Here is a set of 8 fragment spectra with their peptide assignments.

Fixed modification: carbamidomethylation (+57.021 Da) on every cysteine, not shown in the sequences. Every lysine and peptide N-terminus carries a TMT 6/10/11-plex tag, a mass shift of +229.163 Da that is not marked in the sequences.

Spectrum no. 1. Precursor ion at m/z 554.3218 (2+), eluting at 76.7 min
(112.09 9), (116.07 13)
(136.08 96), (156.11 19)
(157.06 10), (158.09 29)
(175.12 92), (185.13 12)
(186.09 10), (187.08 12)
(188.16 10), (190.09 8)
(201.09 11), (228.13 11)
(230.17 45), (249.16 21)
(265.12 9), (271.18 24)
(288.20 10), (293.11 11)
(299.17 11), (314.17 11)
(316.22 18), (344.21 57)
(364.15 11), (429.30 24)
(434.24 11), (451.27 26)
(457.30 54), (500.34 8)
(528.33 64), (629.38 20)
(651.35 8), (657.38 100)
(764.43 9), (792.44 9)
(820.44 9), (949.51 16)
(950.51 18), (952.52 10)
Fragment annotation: 175.12 (y1); 288.20 (y2); 451.27 (y3); 651.35 (y5); 764.43 (y6); 344.21 (b1); 457.30 (b2); 528.33 (b3); 657.38 (b4); 820.44 (b5); 158.09 (y1-NH3); 271.18 (y2-NH3); 434.24 (y3-NH3); 316.22 (a1); 429.30 (a2); 500.34 (a3); 629.38 (a4); 792.44 (a5); 185.13 (int(LA)); 201.09 (int(AE)); 265.12 (int(EY-CO)); 293.11 (int(EY)); 314.17 (int(LAE)); 364.15 (int(AEY)); 112.09 (R-NH3 immonium); 136.08 (Y immonium); 230.17 (tag ion)
Leading candidate: NLAEYLR (near certain, 99%)
Modified residues: only the fixed ones | Backbone bonds with an ion: 6 of 6 | Measured neutral mass: 1106.629 Da

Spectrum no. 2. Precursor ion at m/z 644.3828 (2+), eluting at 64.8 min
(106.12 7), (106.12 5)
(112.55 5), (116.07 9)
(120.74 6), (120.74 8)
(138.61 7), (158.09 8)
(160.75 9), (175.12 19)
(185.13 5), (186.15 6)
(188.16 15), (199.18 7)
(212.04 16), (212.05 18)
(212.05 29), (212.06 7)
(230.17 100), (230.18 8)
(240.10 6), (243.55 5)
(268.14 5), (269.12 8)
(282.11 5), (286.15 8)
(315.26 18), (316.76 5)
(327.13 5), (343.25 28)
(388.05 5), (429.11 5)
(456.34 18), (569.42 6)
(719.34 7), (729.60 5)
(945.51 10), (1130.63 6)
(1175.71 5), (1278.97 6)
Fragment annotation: 175.12 (y1); 719.34 (y7); 945.51 (y9); 343.25 (b1); 456.34 (b2); 569.42 (b3); 158.09 (y1-NH3); 286.15 (y2-NH3); 315.26 (a1); 230.17 (tag ion)
Leading candidate: IIISGGSQQR (very likely, 90%)
Modified residues: only the fixed ones | Backbone bonds with an ion: 4 of 9 | Measured neutral mass: 1286.751 Da

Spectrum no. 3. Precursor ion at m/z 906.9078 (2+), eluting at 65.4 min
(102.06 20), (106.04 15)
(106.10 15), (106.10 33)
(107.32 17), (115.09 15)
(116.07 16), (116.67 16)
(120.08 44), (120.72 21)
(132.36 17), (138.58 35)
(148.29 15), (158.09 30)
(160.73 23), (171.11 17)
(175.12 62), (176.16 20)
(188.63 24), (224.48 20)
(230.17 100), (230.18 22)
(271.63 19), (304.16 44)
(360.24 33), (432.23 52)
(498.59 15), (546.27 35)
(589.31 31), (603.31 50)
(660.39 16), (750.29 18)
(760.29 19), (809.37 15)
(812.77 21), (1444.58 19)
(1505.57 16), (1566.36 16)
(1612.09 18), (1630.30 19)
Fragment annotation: 175.12 (y1); 304.16 (y2); 603.31 (y5); 432.23 (b2); 546.27 (b3); 158.09 (y1-NH3); 102.06 (E immonium); 120.08 (F immonium); 230.17 (tag ion)
Leading candidate: SDNAESFDDAVEER (very likely, 90%)
Modified residues: only the fixed ones | Backbone bonds with an ion: 5 of 13 | Measured neutral mass: 1811.801 Da

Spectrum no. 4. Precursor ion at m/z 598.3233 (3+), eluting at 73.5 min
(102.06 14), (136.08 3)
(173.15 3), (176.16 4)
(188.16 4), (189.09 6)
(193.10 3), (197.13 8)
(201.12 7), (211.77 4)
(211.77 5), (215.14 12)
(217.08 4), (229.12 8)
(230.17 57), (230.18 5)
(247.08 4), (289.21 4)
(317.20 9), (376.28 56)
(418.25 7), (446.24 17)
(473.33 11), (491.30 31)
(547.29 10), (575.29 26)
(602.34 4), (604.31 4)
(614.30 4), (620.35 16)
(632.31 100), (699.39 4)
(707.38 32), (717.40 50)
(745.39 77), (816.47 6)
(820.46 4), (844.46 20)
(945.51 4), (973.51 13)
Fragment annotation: 376.28 (y1); 491.30 (y2); 620.35 (y3); 707.38 (y4); 820.46 (y5); 317.20 (b1); 446.24 (b2); 575.29 (b3); 632.31 (b4); 745.39 (b5); 844.46 (b6); 973.51 (b7); 602.34 (y3-H2O); 614.30 (b4-H2O); 289.21 (a1); 418.25 (a2); 547.29 (a3); 604.31 (a4); 717.40 (a5); 816.47 (a6); 945.51 (a7); 189.09 (int(SE-CO)); 201.12 (int(IS)); 217.08 (int(SE)); 229.12 (int(VE)); 102.06 (E immonium); 230.17 (tag ion)
Leading candidate: SEEGLVEISEDK (near certain, 99%)
Modified residues: only the fixed ones | Backbone bonds with an ion: 11 of 11 | Measured neutral mass: 1791.948 Da

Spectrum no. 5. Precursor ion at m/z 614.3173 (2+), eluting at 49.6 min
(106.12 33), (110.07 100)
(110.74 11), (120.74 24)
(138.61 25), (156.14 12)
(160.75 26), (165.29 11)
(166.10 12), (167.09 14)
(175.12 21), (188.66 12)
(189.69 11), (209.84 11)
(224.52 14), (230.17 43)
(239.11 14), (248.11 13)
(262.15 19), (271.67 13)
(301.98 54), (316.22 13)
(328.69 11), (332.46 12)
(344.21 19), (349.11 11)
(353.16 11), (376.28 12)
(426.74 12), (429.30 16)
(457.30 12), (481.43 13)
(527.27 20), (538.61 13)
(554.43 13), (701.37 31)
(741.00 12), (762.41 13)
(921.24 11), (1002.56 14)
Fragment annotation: 175.12 (y1); 262.15 (y2); 527.27 (y5); 344.21 (b1); 457.30 (b2); 701.37 (b4); 316.22 (a1); 429.30 (a2); 353.16 (int(GAHS)); 110.07 (H immonium); 230.17 (tag ion)
Leading candidate: NLEDGAHSR (near certain, 98%)
Modified residues: only the fixed ones | Backbone bonds with an ion: 5 of 8 | Measured neutral mass: 1226.620 Da

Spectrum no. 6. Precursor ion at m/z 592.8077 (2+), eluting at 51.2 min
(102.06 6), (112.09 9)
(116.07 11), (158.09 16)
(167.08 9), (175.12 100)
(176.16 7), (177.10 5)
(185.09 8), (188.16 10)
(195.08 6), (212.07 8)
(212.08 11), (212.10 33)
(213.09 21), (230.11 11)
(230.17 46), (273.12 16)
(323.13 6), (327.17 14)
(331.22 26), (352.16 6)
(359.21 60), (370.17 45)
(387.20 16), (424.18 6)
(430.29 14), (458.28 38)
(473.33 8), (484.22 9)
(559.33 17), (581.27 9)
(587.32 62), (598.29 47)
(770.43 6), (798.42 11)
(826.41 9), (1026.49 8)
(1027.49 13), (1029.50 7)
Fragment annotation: 175.12 (y1); 387.20 (y3); 598.29 (y5); 826.41 (y7); 359.21 (b1); 458.28 (b2); 587.32 (b3); 798.42 (b5); 158.09 (y1-NH3); 273.12 (y2-NH3); 370.17 (y3-NH3); 484.22 (y4-NH3); 581.27 (y5-NH3); 331.22 (a1); 430.29 (a2); 559.33 (a3); 770.43 (a5); 185.09 (int(PD-CO)); 212.10 (int(PN)); 213.09 (int(PD)); 424.18 (int(PNPD)); 102.06 (E immonium); 112.09 (R-NH3 immonium); 230.17 (tag ion)
Leading candidate: EVEPNPDR (near certain, 99%)
Modified residues: only the fixed ones | Backbone bonds with an ion: 5 of 7 | Measured neutral mass: 1183.601 Da

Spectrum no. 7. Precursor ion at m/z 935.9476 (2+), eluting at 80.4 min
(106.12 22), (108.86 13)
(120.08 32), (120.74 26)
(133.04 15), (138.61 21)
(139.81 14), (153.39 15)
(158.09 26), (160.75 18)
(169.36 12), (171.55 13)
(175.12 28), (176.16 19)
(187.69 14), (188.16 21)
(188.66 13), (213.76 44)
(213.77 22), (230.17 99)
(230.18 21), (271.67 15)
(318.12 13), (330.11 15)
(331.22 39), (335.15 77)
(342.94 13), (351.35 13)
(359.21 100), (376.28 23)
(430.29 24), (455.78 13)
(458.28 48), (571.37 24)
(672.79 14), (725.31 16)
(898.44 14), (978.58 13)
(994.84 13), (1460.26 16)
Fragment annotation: 175.12 (y1); 335.15 (y2); 725.31 (y5); 359.21 (b1); 458.28 (b2); 571.37 (b3); 158.09 (y1-NH3); 318.12 (y2-NH3); 331.22 (a1); 430.29 (a2); 120.08 (F immonium); 133.04 (C(cam) immonium); 230.17 (tag ion)
Leading candidate: EVIMSEIDFQDCR (near certain, 99%)
Modified residues: only the fixed ones | Backbone bonds with an ion: 6 of 12 | Measured neutral mass: 1869.881 Da

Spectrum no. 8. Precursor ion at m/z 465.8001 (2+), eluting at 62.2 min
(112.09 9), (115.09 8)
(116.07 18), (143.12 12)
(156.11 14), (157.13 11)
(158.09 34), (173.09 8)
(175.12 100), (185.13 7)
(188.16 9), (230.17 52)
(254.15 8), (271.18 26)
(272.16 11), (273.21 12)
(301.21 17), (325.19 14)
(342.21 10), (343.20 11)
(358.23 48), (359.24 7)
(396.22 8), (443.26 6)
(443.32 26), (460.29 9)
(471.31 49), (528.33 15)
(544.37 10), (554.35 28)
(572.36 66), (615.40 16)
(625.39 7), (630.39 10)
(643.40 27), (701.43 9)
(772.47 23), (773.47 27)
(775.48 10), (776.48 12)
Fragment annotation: 175.12 (y1); 359.24 (y3); 460.29 (y4); 630.39 (y6); 301.21 (b1); 358.23 (b2); 471.31 (b3); 572.36 (b4); 643.40 (b5); 158.09 (y1-NH3); 271.18 (y2-NH3); 342.21 (y3-NH3); 443.26 (y4-NH3); 554.35 (b4-H2O); 625.39 (b5-H2O); 273.21 (a1); 443.32 (a3); 544.37 (a4); 615.40 (a5); 157.13 (int(AI-CO)); 173.09 (int(TA)); 185.13 (int(AI)); 254.15 (int(GIT-H2O)); 272.16 (int(GIT)); 343.20 (int(GITA)); 112.09 (R-NH3 immonium); 230.17 (tag ion)
Leading candidate: AGITAIR (near certain, 99%)
Modified residues: only the fixed ones | Backbone bonds with an ion: 6 of 6 | Measured neutral mass: 929.586 Da

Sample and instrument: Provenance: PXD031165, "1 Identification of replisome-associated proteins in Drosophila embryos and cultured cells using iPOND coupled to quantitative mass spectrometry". This sample is of Drosophila melanogaster origin. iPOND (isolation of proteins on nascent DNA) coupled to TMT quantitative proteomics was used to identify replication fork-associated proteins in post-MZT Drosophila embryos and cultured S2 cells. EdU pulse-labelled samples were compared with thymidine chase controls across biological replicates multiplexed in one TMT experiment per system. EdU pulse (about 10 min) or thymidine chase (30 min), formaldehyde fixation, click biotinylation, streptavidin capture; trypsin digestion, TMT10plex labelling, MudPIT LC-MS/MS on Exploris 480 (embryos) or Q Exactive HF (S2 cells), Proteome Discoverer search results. Sample conditions: material: whole embryos; time: 3-5 h after egg laying (post-MZT); extract: iPOND streptavidin pull-down of EdU-labelled nascent chromatin; multiplexed conditions: EdU pulse and thymidine chase replicates. Protease: trypsin. Fragmentation mode: HCD.